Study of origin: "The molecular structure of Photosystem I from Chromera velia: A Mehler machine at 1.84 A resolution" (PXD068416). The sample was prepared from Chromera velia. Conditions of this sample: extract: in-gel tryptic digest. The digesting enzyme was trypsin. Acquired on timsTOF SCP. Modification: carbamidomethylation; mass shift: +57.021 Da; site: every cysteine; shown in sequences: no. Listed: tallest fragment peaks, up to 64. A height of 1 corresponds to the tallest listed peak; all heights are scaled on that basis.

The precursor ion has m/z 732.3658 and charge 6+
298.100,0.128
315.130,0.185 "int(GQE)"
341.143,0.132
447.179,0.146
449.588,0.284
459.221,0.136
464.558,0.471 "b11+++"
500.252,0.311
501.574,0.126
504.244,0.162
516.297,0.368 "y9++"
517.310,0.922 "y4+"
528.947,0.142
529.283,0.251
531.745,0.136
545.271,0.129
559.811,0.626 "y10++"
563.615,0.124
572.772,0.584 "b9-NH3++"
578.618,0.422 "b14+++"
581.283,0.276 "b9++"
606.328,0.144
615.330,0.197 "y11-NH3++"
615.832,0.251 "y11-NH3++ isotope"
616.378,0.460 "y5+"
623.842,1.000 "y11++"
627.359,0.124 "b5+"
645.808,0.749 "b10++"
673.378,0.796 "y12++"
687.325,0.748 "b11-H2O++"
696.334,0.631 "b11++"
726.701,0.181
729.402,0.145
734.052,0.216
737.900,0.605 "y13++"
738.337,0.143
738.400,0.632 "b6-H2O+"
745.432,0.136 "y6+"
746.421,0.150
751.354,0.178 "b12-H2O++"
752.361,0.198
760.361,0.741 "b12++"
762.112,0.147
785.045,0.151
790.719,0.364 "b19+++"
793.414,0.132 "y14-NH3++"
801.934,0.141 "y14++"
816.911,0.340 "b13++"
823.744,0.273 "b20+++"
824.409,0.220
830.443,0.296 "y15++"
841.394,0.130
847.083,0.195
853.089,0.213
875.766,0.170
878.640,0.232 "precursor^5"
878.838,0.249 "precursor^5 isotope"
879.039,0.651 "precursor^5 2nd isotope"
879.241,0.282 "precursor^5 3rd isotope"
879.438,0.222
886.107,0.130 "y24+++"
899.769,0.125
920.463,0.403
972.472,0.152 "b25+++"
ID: NRKDIENQYETQITQIEHEVSSSGQEVQSSAKEVTQLR
Assignment confidence: 0.99
Calculated monoisotopic mass: 4388.1480 Da
Mass error: +0.7 ppm
Explained intensity: 73%
Backbone bonds with an ion: 19 of 37
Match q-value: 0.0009
Neutral mass: 4388.151 Da
Order not fixed by the main ion series: N1-I5, E6-Y9, Q15-E19, S30-K32, T35-R38